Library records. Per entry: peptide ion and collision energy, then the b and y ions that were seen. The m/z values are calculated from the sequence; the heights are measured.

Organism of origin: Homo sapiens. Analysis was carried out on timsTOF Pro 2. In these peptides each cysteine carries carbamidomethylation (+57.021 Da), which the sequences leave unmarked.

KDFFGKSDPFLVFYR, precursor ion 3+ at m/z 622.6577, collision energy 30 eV
ion at 471.266, 70 y7++
ion at 485.251, 73 y3
ion at 584.319, 57 y4
ion at 697.403, 38 y5
ion at 810.414, 43 b7
ion at 844.472, 7 y6
ion at 925.441, 96 b8
ion at 941.524, 44 y7
ion at 1022.494, 36 b9
ion at 1143.583, 49 y9
ion at 1169.563, 76 b10
ion at 1282.647, 100 b11

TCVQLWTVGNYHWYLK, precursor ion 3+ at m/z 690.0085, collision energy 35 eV
ion at 262.086, 100 b2
ion at 361.154, 29 b3
ion at 423.260, 60 y3
ion at 489.213, 43 b4
ion at 512.256, 27 y7++
ion at 540.767, 89 y8++
ion at 590.301, 87 y9++
ion at 602.297, 74 b5
ion at 609.340, 54 y4
ion at 640.825, 40 y10++
ion at 733.864, 55 y11++
ion at 746.398, 50 y5
ion at 788.376, 27 b6
ion at 790.406, 95 y12++
ion at 854.436, 47 y13++
ion at 889.424, 43 b7
ion at 903.970, 41 y14++
ion at 909.462, 39 y6
ion at 1023.505, 50 y7
ion at 1080.526, 46 y8
ion at 1179.595, 40 y9
ion at 1280.642, 62 y10
ion at 1579.806, 18 y12

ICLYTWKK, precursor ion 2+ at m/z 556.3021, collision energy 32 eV
ion at 274.122, 88 b2
ion at 275.208, 41 y2
ion at 387.206, 100 b3
ion at 461.287, 46 y3
ion at 562.335, 75 y4
ion at 725.398, 87 y5
ion at 838.482, 84 y6
ion at 965.491, 42 b7
ion at 998.513, 16 y7

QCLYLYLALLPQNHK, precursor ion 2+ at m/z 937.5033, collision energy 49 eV
ion at 289.096, 71 b2
ion at 398.215, 60 y3
ion at 565.244, 90 b4
ion at 623.326, 56 y5
ion at 678.328, 34 b5
ion at 736.410, 77 y6
ion at 841.391, 67 b6
ion at 849.494, 39 y7
ion at 920.531, 100 y8
ion at 954.475, 41 b7
ion at 1025.512, 72 b8
ion at 1033.615, 28 y9
ion at 1138.597, 38 b9
ion at 1309.763, 53 y11
ion at 1472.826, 71 y12

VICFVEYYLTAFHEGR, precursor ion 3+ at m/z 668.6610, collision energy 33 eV
ion at 373.190, 24 b3
ion at 409.201, 35 y7++
ion at 465.743, 43 y8++
ion at 498.242, 58 y4
ion at 520.259, 63 b4
ion at 547.275, 66 y9++
ion at 628.807, 28 y10++
ion at 645.310, 44 y5
ion at 693.328, 100 y11++
ion at 716.347, 35 y6
ion at 742.862, 16 y12++
ion at 816.396, 37 y13++
ion at 817.395, 53 y7
ion at 896.412, 42 y14++
ion at 930.479, 5 y8
ion at 1093.542, 11 y9
ion at 1256.606, 25 y10
ion at 1385.648, 37 y11

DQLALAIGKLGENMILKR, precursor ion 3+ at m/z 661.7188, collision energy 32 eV
ion at 244.093, 51 b2
ion at 357.177, 20 b3
ion at 612.335, 23 b6
ion at 629.869, 9 y11++
ion at 686.411, 51 y12++
ion at 721.929, 10 y13++
ion at 778.471, 100 y14++
ion at 813.990, 73 y15++
ion at 870.532, 62 y16++